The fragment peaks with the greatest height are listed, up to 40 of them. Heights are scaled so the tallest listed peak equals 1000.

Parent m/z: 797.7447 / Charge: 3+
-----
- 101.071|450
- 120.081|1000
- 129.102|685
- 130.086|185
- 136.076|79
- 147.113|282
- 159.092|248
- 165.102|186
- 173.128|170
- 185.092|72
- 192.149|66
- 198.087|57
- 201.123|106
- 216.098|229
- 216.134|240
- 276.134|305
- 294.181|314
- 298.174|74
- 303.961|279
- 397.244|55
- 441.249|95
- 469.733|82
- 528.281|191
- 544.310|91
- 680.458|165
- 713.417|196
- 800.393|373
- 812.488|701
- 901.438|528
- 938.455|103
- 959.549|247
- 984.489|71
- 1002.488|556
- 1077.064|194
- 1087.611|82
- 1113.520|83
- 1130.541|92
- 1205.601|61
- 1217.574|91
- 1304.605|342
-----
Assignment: LSSKPSLVFQSSQTTGSQSFFK (secure)
Formula: C107H167N27O35; Error: +0.2 ppm; Share of listed intensity explained: 84%; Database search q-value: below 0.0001; Observed mass: 2390.212 Da
Marked peaks:
147.11 → y1
294.18 → y2
441.25 → y3
528.28 → y4
800.39 → y7
901.44 → y8
1002.49 → y9
1130.54 → y10
1217.57 → y11
1304.61 → y12
201.12 → b2
713.42 → b7
812.49 → b8
959.55 → b9
1087.61 → b10
544.31 → b10++
129.10 → y1-H2O
130.09 → y1-NH3
1113.52 → y10-NH3
173.13 → a2
185.09 → int PS
198.09 → int QS-H2O
216.10 → int QS
216.13 → int SK
276.13 → int FQ
298.17 → int PSL
397.24 → int PSLV
101.07 → Q immonium
120.08 → F immonium

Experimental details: Organism: Mus musculus. Sample conditions: strain: mHippoE-2; material: hippocampal cell line lysate; extract: RNA pulldown, streptavidin-agarose, biotin elution. Protease used: trypsin. Recorded on Q Exactive HF.